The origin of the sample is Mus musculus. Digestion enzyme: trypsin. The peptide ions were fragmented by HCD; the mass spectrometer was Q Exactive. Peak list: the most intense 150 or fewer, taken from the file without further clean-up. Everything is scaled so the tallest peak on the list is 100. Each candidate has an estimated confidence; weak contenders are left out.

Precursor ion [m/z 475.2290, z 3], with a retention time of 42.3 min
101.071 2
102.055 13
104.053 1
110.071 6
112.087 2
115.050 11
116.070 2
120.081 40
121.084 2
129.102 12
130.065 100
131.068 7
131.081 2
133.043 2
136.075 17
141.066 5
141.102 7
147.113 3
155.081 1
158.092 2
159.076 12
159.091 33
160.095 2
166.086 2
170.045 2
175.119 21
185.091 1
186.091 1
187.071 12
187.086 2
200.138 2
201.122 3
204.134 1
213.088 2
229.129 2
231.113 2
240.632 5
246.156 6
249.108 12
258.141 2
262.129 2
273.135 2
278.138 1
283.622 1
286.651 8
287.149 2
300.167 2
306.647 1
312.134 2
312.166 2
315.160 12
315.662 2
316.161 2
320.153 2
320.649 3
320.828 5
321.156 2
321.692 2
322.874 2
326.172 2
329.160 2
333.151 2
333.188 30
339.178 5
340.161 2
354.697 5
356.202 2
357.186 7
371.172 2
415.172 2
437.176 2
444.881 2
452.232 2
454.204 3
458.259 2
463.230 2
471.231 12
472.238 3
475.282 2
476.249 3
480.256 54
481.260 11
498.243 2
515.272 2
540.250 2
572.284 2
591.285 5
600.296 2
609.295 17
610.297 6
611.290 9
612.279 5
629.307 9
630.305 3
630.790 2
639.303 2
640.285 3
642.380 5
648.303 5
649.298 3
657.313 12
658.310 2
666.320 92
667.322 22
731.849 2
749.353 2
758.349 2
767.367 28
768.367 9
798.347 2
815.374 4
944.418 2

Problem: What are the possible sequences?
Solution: K(gg)NNWTGEFSAR
ID confidence: high, 99%
Other contenders: -

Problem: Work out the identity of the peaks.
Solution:
| m/z | ion |
|---|---|
| 102.06 | imm(E) |
| 112.09 | imm(R-NH3) |
| 120.08 | imm(F) |
| 121.08 | imm(F) iso1 |
| 131.08 | internal TG-CO |
| 141.07 | internal TG-H2O |
| 158.09 | y1-NH3+ |
| 159.08 | internal TG |
| 159.09 | imm(W) |
| 160.10 | imm(W) iso1 |
| 175.12 | y1+ |
| 187.07 | internal GE |
| 229.13 | y2-NH3+ |
| 240.63 | y4++ |
| 246.16 | y2+ |
| 320.15 | b4-H2O++ |
| 320.65 | b4-NH3++ |
| 329.16 | b4++ |
| 333.19 | y3+ |
| 339.18 | b2-H2O+ |
| 340.16 | b2-NH3+ |
| 357.19 | b2+ |
| 371.17 | b5-NH3++ |
| 415.17 | internal NNW |
| 454.20 | b3-NH3+ |
| 463.23 | y4-NH3+ |
| 471.23 | b3+ |
| 472.24 | b3+ iso1 |
| 480.26 | y4+ |
| 481.26 | y4+ iso1 |
| 591.29 | y5-H2O+ |
| 609.30 | y5+ |
| 610.30 | y5+ iso1 |
| 639.30 | b4-H2O+ |
| 640.29 | b4-NH3+ |
| 648.30 | y6-H2O+ |
| 649.30 | y6-NH3+ |
| 657.31 | b4+ |
| 666.32 | y6+ |
| 667.32 | y6+ iso1 |
| 749.35 | y7-H2O+ |
| 758.35 | b5+ |
| 767.37 | y7+ |
| 768.37 | y7+ iso1 |
| 798.35 | b6-NH3+ |
| 815.37 | b6+ |
| 944.42 | b7+ |

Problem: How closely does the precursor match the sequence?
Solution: Calculated m/z: 475.2286; error: +0.8 ppm.

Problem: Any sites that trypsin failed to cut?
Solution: Count: 0.

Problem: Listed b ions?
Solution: b2, b3, b4, b5, b6 and b7.

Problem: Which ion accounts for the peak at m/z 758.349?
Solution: The ion at m/z 758.349 is b5+, corresponding to the first 5 residues (KNNWT), charge 1+.